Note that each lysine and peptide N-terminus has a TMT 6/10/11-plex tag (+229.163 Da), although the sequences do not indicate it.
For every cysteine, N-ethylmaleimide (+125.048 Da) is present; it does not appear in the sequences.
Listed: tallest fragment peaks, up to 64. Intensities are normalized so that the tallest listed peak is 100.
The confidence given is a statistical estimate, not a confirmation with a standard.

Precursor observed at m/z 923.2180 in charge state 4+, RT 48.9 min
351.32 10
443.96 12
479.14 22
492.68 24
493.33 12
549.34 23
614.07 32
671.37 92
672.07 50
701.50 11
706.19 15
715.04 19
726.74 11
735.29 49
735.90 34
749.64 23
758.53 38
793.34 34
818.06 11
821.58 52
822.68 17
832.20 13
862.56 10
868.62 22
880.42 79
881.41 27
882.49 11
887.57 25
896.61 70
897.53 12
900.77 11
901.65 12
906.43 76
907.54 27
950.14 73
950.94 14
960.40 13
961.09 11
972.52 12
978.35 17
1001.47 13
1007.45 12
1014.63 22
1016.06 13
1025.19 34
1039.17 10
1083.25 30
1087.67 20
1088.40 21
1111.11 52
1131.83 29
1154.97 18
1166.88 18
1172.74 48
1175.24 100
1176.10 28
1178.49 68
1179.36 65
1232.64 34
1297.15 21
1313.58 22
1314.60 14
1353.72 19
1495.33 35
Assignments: 671.37: y6 | 758.53: y7 +S | 887.57: y8 +E | 1087.67: y10 +VT | 1313.58: y12 +PE | 735.29: y13^2+ +R | 821.58: y15^2+ +GD | 950.14: y18^2+ +GAE | 1014.63: y19^2+ +E | 1088.40: y20^2+ +F | 1131.83: y21^2+ +S | 1175.24: y22^2+ +S | 1232.64: y23^2+ +D | 1297.15: y24^2+ +E | 1353.72: y25^2+ +L | 1495.33: y28^2+ +PSV | 701.50: b2 +NK | 351.32: b2^2+ | 549.34: b6^2+ | 614.07: b7^2+ +E | 715.04: b9^2+ +DS | 832.20: b11^2+ +SF | 896.61: b12^2+ +E | 1025.19: b15^2+ +GAE | 1111.11: b17^2+ +GD | 901.65: b21^3+ | 978.35: b23^3+ +TE | 1007.45: b24^3+ +S | 1083.25: b26^3+ +IN | 1172.74: b29^3+ +PGD | 1016.06: b15-18^2+ | 793.34: b18^3+ or y14^2+ | 868.62: b4-17 or b20^3+ | 1314.60: y12 M+1
Peptide call: NKPSVLEDSSFEGAEGDRPEVTESINPGDR (prob. 0.99)
Modified residues: only the fixed ones
Error: +5.6 ppm
Explained intensity: 60%
Protein: Lysosomal-trafficking regulator (Lyst, P97412)
Position in protein: 1495-1524
Species: Mus musculus

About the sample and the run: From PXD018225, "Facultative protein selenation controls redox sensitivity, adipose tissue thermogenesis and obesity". The analysed material came from Mus musculus. Proteins were proteolysed with trypsin. The fragmentation method was CID, and the measurements were made on LTQ Orbitrap Velos. Fragments were measured at unit resolution, so match them within 0.5 m/z.